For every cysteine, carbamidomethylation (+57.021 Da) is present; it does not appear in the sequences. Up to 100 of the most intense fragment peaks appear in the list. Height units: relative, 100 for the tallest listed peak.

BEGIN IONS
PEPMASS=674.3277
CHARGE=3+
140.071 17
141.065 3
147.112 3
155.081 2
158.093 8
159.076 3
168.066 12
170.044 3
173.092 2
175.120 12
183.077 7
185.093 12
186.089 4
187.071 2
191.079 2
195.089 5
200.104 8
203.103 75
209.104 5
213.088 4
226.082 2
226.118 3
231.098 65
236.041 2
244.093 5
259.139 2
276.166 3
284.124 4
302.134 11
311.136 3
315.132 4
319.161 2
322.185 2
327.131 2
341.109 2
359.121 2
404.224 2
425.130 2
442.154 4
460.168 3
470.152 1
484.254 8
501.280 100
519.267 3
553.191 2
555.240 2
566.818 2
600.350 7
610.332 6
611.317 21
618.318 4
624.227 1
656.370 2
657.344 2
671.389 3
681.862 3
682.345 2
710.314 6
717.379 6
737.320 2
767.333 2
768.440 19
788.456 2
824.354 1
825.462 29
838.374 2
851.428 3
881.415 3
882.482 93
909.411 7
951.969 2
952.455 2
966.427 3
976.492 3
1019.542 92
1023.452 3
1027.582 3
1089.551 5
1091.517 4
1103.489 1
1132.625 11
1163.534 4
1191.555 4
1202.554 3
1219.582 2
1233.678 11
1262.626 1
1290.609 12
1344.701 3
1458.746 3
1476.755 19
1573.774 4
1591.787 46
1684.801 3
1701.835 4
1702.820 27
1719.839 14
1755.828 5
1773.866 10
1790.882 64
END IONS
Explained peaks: 175.120 (y1) | 276.166 (y2) | 404.224 (y3) | 501.280 (y4) | 600.350 (y5) | 671.389 (y6) | 768.440 (y7) | 825.462 (y8) | 882.482 (y9) | 1019.542 (y10) | 1132.625 (y11) | 566.818 (y11^2) | 1233.678 (y12) | 681.862 (y13^2) | 1476.755 (y14) | 1591.787 (y15) | 1719.839 (y16) | 1790.882 (y17) | 231.098 (b2) | 302.134 (b3) | 158.093 (y1-NH3) | 259.139 (y2-NH3) | 484.254 (y4-NH3) | 1344.701 (y13-H2O) | 1458.746 (y14-H2O) | 1573.774 (y15-H2O) | 1701.835 (y16-H2O) | 1702.820 (y16-NH3) | 851.428 (y16-H2O^2) | 1773.866 (y17-NH3) | 213.088 (b2-H2O) | 284.124 (b3-H2O) | 203.103 (a2) | 155.081 (int GP) | 195.089 (int HG) | 200.104 (int AQ) | 226.118 (int PQ) | 244.093 (int QD) | 315.132 (int AQD) | 341.109 (int DNE-H2O) | 359.121 (int DNE) | 460.168 (int DNET)
Match: TEAQDNETLHGGPAVPQTR (near certain)
Calculated mass: 2019.9610 Da
Error: +0.1 ppm
Backbone bonds with an ion: 17 of 18
Protein: Arginine repressor (argR, A0ABY3ZCD3)
Organism: Streptomyces rimosus
Precursor neutral mass: 2019.961 Da
Stretches of unproven order: T1-E2

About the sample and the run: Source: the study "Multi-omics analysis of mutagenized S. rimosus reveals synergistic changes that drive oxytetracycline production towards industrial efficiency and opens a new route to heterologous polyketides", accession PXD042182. The biological material was derived from Streptomyces rimosus subsp. rimosus. Conditions of this sample: material: cells. The sample was digested using trypsin. The instrument in this experiment was Q Exactive HF. The software merged each recognised isotope cluster into one peak at charge 1.